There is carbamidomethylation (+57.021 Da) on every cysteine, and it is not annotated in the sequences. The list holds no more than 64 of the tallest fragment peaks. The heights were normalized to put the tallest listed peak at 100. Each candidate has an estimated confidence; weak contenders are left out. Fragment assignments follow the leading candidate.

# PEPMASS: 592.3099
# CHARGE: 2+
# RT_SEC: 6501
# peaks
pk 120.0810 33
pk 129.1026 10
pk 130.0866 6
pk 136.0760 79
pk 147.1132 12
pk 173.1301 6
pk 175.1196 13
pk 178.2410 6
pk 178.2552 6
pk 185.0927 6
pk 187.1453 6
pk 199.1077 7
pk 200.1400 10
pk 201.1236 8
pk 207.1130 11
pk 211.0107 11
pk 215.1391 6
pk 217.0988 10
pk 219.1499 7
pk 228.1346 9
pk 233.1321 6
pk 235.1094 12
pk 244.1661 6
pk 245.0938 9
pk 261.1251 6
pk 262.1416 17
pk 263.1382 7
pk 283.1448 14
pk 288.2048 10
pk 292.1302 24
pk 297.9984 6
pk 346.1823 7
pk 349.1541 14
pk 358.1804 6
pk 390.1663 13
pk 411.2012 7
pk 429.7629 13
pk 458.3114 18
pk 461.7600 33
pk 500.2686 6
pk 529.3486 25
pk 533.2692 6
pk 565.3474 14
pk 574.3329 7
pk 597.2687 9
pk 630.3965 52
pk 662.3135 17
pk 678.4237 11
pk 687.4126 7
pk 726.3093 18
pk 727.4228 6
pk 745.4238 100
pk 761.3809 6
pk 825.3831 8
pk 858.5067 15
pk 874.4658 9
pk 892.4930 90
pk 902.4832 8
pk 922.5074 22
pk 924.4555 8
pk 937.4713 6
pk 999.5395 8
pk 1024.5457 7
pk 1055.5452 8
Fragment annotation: 175.1196 y(1) +R | 288.2048 y(2) +I | 458.3114 y(4) +GI | 529.3486 y(5) +A | 630.3965 y(6) +T | 745.4238 y(7) +D | 892.4930 y(8) +F | 292.1302 b(3) +AGY | 726.3093 b(7) | 120.0810 immonium F | 136.0760 immonium Y
Ranked matches:
  AGYFDTAGIIR - 99%
Mods: none; Precursor mass error: +1.6 ppm; Bond coverage: 7 of 10; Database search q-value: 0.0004; From protein: Glucose-6-phosphate 1-dehydrogenase (gspd-1, Q27464); Residues: 253-263; Species: Caenorhabditis elegans; Precursor neutral mass: 1182.605 Da; Order not shown by the fragments: A1-Y3, G8-I9

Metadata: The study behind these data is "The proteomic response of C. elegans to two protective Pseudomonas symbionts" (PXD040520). This one is from Caenorhabditis elegans. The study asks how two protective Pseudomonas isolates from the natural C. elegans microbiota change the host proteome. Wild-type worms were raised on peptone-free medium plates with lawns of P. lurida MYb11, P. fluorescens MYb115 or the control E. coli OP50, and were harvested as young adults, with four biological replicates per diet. The sample: material: whole body; genotype: wild type; treatment: Escherichia coli OP50 (control); time: 12 h post L4 (young adult); medium: peptone-free medium plates. The enzyme used for digestion was trypsin. Spectra were recorded on Orbitrap Fusion Lumos using HCD fragmentation.